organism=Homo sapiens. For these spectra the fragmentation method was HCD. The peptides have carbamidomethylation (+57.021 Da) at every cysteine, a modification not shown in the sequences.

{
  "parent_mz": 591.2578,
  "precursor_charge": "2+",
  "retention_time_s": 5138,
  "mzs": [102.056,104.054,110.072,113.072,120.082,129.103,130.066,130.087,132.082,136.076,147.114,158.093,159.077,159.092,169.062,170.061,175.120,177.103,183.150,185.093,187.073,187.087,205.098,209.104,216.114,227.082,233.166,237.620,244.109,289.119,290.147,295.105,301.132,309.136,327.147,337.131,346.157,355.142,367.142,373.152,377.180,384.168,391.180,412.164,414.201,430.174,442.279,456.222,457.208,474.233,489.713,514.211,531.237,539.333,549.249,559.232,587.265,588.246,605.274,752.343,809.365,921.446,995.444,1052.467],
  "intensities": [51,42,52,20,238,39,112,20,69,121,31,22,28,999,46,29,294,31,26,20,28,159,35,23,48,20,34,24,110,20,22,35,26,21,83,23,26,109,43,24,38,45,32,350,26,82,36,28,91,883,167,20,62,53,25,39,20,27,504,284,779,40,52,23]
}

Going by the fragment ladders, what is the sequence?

Precursor m/z 591.2578 at 2+ works out to 1180.501 Da neutral mass.

The y series goes from the C-terminus, and its starting value is water plus a proton (19.018):
y1 175.120: +156.102 = R
y2 290.147: +115.027 = D
y3 377.180: +87.033 = S
y4 474.233: +97.053 = P
y5 605.274: +131.041 = M
y6 752.343: +147.069 = F
y7 809.365: +57.022 = G
y8 995.444: +186.079 = W
y9 1052.467: +57.023 = G
Last y -> MH+ (whole peptide): 129.04 = E

b series, read from the N-terminus, starting from a proton (1.007):
b ion 187.073: +186.066 = a gap (could be W, or A + D, or E + G, in either order)
b ion 373.152: +186.079 = W
b ion 430.174: +57.022 = G

The peptide comes out as EGWGFMPSDR, calculated mass 1180.497 Da.

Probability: 0.99
Peak identities: 102.056 [a1], 104.054 [imm. M], 120.082 [imm. F], 158.093 [y1-NH3], 159.077 [a2], 159.092 [imm. W], 169.062 [b2-H2O], 175.120 [y1], 177.103 [int(GF-CO)], 185.093 [int(PS)], 187.073 [b2], 205.098 [int(GF)], 216.114 [int(GW-CO)], 244.109 [int(GW)], 290.147 [y2], 301.132 [int(GWG)], 355.142 [b3-H2O], 373.152 [b3], 377.180 [y3], 391.180 [int(WGF)], 412.164 [b4-H2O], 430.174 [b4], 456.222 [y4-H2O], 457.208 [y4-NH3], 474.233 [y4], 489.713 [y8-NH3^2], 559.232 [b5-H2O], 587.265 [y5-H2O], 588.246 [y5-NH3], 605.274 [y5], 752.343 [y6], 809.365 [y7], 995.444 [y8], 1052.467 [y9]